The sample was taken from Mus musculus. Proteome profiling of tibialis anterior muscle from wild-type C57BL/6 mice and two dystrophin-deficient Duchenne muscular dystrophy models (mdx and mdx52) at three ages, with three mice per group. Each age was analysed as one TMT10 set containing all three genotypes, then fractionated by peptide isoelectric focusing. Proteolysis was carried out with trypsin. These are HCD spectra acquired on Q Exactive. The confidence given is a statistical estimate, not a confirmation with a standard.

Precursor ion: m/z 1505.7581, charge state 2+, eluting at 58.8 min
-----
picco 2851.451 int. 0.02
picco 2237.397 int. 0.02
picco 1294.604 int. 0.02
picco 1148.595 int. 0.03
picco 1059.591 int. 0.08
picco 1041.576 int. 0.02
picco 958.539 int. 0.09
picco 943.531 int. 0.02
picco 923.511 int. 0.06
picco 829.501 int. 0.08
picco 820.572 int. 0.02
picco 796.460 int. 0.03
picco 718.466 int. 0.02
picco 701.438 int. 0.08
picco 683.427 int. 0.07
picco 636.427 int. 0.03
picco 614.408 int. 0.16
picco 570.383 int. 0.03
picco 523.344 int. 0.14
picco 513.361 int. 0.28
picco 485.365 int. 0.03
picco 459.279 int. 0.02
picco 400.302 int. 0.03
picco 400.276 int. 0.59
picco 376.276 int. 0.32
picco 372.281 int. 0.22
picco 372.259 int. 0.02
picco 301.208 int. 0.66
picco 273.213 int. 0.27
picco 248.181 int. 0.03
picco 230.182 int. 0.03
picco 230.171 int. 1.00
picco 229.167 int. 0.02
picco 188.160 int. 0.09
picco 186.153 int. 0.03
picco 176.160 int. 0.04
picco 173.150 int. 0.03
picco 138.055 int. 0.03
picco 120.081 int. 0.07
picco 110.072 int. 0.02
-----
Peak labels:
* 376.28 = y(1)
* 523.34 = y(2)
* 636.43 = y(3)
* 796.46 = y(4)
* 943.53 = y(5)
* 301.21 = b(1)
* 400.28 = b(2)
* 513.36 = b(3)
* 614.41 = b(4)
* 701.44 = b(5)
* 829.50 = b(6)
* 958.54 = b(7)
* 1059.59 = b(8)
* 683.43 = b(5)-H2O
* 1041.58 = b(8)-H2O
* 273.21 = a(1)
* 372.28 = a(2)
* 485.37 = a(3)
* 120.08 = Imm-F
* 230.17 = tag ion
Putative peptide: [TMT6plex]-AVLTSQETLFGGSDC[Carbamidomethyl]TGNFC[Carbamidomethyl]LFK[TMT6plex]
Estimated confidence: firm, 99%
Mods: a TMT 6/10/11-plex tag on the N-terminus, carbamidomethylation on C15, carbamidomethylation on C20 and a TMT 6/10/11-plex tag on K23; Chemical formula: C127[13C]8H210N30[15N]2O41S2; Mass error: +1.2 ppm; Matched intensity: 87%; Bonds covered: 13 of 22; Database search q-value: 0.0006; Species: Mus musculus; Neutral mass: 3009.502 Da